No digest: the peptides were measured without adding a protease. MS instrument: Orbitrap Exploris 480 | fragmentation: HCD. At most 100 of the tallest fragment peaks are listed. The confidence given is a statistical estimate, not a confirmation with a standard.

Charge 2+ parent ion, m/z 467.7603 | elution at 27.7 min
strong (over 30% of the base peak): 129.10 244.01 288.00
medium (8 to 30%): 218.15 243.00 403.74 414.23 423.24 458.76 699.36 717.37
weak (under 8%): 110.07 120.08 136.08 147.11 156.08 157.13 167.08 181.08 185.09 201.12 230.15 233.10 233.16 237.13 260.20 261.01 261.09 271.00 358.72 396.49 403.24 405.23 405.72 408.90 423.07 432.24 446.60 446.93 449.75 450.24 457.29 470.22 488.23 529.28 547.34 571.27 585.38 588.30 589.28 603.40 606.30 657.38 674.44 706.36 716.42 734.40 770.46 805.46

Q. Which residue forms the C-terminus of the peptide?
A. The residue is alanine (A).

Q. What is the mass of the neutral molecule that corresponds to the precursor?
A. The calculation (m/z − 1.00728) × 2 returns 933.506 Da.

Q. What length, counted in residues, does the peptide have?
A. Residues: 8.

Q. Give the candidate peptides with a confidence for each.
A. EMARTKKA [0.99]

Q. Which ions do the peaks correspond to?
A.
201.12,y2-NH3
218.15,y2
233.10,a2
261.09,b2
403.24,y7++
414.23,b7-H2O++
423.24,b7++
457.29,internal-ARTK
458.76,prec-H2O++
470.22,b4-H2O
488.23,b4
571.27,b5-H2O
585.38,y5-H2O
589.28,b5
603.40,y5
674.44,y6
699.36,b6-H2O
717.37,b6
805.46,y7